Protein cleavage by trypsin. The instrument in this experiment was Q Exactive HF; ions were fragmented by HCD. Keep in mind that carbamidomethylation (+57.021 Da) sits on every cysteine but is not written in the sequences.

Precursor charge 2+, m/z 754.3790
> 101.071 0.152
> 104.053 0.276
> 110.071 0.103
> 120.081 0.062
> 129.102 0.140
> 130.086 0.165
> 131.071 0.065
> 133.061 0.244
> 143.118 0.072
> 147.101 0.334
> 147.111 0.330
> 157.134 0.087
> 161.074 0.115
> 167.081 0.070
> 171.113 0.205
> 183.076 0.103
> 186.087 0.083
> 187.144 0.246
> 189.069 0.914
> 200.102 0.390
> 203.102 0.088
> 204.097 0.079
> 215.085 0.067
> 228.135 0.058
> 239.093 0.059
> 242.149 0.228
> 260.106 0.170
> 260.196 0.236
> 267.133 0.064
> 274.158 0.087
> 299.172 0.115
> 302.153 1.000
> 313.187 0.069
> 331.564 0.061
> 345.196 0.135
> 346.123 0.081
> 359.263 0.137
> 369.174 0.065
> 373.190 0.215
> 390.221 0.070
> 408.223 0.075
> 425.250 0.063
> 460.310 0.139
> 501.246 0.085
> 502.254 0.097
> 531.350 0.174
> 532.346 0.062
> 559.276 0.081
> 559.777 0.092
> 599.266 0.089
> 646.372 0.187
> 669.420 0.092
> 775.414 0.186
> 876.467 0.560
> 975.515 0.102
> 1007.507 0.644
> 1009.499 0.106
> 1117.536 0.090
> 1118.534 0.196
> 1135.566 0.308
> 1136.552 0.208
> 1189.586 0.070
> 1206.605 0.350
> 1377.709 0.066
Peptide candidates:
  MGLAQMTEDATVIK (99%)
Precursor error: +0.8 ppm
Backbone bonds with an ion: 12 of 13
Measured neutral mass: 1506.743 Da
Termini: one end was not made by the enzyme
Stretches of unproven order: M1-G2
Fragment annotation: 302.153 is b3, 189.069 is b2, 1007.507 is y9, 876.467 is y8, 200.102 is int. AQ, 1206.605 is y11, 147.111 is y1, 1135.566 is y10, 104.053 is imm. M, 260.196 is y2, 242.149 is int. GLA, 373.190 is b4, 171.113 is int. GL, 1118.534 is y10-NH3, 646.372 is y6, 775.414 is y7, 531.350 is y5, 260.106 is int. QM, 130.086 is y1-NH3, 101.071 is imm. Q, 129.102 is y1-H2O, 460.310 is y4, 359.263 is y3, 345.196 is a4, 161.074 is a2, 559.777 is y10-NH3^2, 274.158 is a3, 501.246 is b5, 346.123 is int. TED, 559.276 is y10-H2O^2, 143.118 is int. GL-CO, 1189.586 is y11-NH3, 313.187 is int. LAQ